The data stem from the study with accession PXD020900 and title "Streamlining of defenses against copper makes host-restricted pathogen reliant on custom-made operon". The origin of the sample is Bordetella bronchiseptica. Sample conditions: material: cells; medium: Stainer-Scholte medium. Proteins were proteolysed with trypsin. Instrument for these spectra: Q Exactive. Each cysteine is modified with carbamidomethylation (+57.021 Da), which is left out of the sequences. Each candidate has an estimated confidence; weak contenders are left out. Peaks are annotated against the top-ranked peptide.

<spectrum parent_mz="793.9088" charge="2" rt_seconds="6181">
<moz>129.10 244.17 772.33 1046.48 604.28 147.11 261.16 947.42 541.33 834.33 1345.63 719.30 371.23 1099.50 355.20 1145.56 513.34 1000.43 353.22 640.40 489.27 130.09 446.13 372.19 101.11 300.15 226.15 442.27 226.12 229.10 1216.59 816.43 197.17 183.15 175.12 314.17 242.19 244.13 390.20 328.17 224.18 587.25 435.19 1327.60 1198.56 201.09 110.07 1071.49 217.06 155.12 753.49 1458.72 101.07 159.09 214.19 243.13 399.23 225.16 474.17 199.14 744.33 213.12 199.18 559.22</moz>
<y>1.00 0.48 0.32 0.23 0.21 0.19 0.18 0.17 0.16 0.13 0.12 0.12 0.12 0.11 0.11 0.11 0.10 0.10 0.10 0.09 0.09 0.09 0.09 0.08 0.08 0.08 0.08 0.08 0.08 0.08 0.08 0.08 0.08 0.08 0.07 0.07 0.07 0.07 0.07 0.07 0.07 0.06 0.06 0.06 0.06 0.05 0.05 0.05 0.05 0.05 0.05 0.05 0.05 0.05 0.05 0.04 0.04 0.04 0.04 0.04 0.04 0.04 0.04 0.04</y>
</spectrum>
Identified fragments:
a1: 101.11
y1-18: 129.10
y1-17: 130.09
y1: 147.11
int VV: 199.14
int EA: 201.09
a2: 214.19
b2-18: 224.18
b2-17: 225.16
y2-18: 226.15
b2: 242.19
int LE: 243.13
y2: 244.17
int EAV: 300.15
int LEA: 314.17
b3-18: 353.22
b3: 371.23
int EAVV: 399.23
b4: 442.27
a5: 513.34
b5: 541.33
y5-17: 587.25
y5: 604.28
b6: 640.40
y6: 719.30
b7: 753.49
y7: 834.33
y8: 947.42
y9: 1046.48
y10: 1145.56
y11: 1216.59
y12: 1345.63
y13: 1458.72
Proposed peptide: KLEAVVIDDGCE(+14.02)PK, probability 0.80